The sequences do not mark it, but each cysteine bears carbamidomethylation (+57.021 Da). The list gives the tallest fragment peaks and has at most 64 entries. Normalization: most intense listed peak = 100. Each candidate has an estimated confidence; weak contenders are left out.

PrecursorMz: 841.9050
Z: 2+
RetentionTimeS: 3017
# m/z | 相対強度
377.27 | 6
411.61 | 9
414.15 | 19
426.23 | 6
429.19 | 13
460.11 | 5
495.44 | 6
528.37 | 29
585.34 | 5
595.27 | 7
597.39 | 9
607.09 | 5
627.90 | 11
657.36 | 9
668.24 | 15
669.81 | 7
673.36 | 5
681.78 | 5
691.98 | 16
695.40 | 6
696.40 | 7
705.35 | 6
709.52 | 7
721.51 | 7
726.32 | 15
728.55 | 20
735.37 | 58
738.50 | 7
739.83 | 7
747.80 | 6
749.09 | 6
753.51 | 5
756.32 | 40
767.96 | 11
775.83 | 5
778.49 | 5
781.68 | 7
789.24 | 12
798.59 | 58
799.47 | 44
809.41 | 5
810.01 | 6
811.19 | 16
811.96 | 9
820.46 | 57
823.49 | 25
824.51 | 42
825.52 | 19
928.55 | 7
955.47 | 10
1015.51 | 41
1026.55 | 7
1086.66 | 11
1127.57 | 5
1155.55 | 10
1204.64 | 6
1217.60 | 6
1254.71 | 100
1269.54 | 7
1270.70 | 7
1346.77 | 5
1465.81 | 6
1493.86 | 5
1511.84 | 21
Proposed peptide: [+43.0058]-QEQPAASEAAENPVAK (very likely)
Precursor error: +2.8 ppm
Share of listed intensity explained: 48%
Cleavages seen: 12 of 15
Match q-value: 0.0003
Taxon: Bacillus subtilis
Precursor neutral mass: 1681.795 Da
Annotated peaks: 414.15: y4, 528.37: y5 +N, 657.36: y6 +E, 728.55: y7 +A, 799.47: y8 +A, 928.55: y9 +E, 1015.51: y10 +S, 1086.66: y11 +A, 1254.71: y13 +PA, 627.90: y13²⁺, 691.98: y14²⁺ +Q, 1511.84: y15 +E, 756.32: y15²⁺, 429.19: b3 +[+43.0058]-QEQ, 597.39: b5 +PA, 668.24: b6 +A, 955.47: b9 +SEA, 1026.55: b10 +A, 1155.55: b11 +E, 1269.54: b12 +N, 1465.81: b14 +PV, 1493.86: y15-H2O, 738.50: b7-NH3, 1127.57: a11

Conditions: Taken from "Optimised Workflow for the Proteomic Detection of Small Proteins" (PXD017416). Sample organism: Bacillus subtilis subsp. subtilis str. 168. Cleavage enzyme: trypsin. The method of fragmentation was CID. Fragments were measured at unit resolution, so match them within 0.5 m/z.